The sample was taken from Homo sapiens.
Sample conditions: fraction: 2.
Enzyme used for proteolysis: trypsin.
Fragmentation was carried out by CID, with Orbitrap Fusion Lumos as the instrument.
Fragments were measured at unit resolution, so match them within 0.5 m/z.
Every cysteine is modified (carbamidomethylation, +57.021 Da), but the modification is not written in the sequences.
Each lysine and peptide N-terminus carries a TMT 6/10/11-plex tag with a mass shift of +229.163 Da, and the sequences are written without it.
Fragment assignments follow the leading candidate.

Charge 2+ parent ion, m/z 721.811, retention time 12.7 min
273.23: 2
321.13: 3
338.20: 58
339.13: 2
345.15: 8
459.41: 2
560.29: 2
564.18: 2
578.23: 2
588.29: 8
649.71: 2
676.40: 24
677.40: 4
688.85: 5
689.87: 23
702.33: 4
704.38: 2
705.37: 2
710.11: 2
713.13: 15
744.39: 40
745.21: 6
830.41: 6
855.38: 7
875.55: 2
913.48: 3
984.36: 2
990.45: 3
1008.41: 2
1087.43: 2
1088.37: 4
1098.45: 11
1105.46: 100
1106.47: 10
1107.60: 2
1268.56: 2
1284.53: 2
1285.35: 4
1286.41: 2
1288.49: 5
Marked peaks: 338.20 y2, 855.38 y6, 1098.45 y8, 345.15 b1, 459.41 b2, 588.29 b3, 702.33 b4, 830.41 b5, 990.45 b6, 1105.46 b7, 1268.56 b8, 321.13 y2-NH3, 1087.43 b7-H2O, 1088.37 b7-NH3, 560.29 a3, 713.13 prec-H2O++, 1106.47 b7 isotope
Interpretation: DNENQCDYR
Reliability: secure, 99%
Close rivals: none in contention
Mods: only the fixed ones
Formula: C54[13C]4H88N17[15N]O23S
Matched intensity: 64%
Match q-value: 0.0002
Protein match: Shugoshin 2 (SGO2, Q562F6)
Measured neutral mass: 1441.607 Da
Order not fixed by the main ion series: none